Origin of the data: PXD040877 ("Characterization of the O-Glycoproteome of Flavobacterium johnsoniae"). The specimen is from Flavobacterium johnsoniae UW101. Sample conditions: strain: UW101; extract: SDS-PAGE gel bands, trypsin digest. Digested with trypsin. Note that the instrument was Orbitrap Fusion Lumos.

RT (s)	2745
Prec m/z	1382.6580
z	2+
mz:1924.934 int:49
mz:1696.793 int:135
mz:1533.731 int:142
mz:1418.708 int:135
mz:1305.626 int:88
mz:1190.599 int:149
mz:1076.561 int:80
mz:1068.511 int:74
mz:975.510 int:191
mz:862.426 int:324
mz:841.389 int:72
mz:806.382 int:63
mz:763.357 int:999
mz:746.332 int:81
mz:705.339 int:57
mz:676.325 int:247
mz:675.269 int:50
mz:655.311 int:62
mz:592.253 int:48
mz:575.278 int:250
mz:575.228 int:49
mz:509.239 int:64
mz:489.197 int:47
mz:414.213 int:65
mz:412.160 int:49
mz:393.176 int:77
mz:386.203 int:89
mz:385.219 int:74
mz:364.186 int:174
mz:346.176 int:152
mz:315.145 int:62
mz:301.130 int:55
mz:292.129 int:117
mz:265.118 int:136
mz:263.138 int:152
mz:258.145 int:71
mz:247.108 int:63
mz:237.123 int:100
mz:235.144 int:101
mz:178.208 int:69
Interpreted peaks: 763.357 is y7 | 862.426 is y8 | 575.278 is y5 | 676.325 is y6 | 975.510 is y9 | 364.186 is b3 | 346.176 is b3-H2O | 263.138 is b2 | 1190.599 is y11 | 1533.731 is y14 | 265.118 is YT internal | 1696.793 is y15 | 1418.708 is y13 | 292.129 is YQ internal | 235.144 is a2 | 237.123 is YT-CO internal | 386.203 is y3-NH3 | 1305.626 is y12 | 746.332 is y7-NH3 | 1076.561 is y10 | 393.176 is TYQ internal | 1068.511 is b8 | 385.219 is y3-H2O | 841.389 is b6 | 258.145 is y2-NH3 | 414.213 is WNL internal | 509.239 is b4-H2O | 247.108 is YT-H2O internal | 655.311 is b5 | 315.145 is QW internal | 301.130 is WN internal | 592.253 is YQWN internal
Top hit: VYTYQWNLYDLDNTLVSTGDQQK 99%
Molecular formula: C124H182N30O42
Theoretical neutral mass: 2763.3028 Da
Precursor error: -0.5 ppm
Cleavages seen: 15 of 22
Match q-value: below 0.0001
Species: Flavobacterium johnsoniae
Residues the ladder does not order: V1-Y2, Y4-Q5, N7-L8, G19-K23